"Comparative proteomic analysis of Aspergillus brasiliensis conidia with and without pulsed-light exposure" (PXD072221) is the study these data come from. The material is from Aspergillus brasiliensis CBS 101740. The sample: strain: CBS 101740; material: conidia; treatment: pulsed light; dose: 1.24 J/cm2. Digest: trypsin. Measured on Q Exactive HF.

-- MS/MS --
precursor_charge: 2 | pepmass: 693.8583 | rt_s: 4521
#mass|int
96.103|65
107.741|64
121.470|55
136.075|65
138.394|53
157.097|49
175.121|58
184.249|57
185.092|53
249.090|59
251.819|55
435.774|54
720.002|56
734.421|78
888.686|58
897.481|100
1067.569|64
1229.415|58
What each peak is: imm Y (136.075), y1 (175.121), b2-64 (185.092), b2 (249.090), y6 (734.421), y7 (897.481), y9 (1067.569)
Match: M[Oxidation]TAGLYLGEIFR
Estimated probability: 0.90
Modifications: oxidation on M1
Monoisotopic mass: 1385.7013 Da
Bonds covered: 5 of 11
Protein: Phosphotransferase (ASPBRDRAFT_37727, A0A1L9UUM8)
Position in protein: 301-312
Species: Aspergillus brasiliensis
Precursor neutral mass: 1385.702 Da
Stretches of unproven order: M1-T2, G4-L5, L7-F11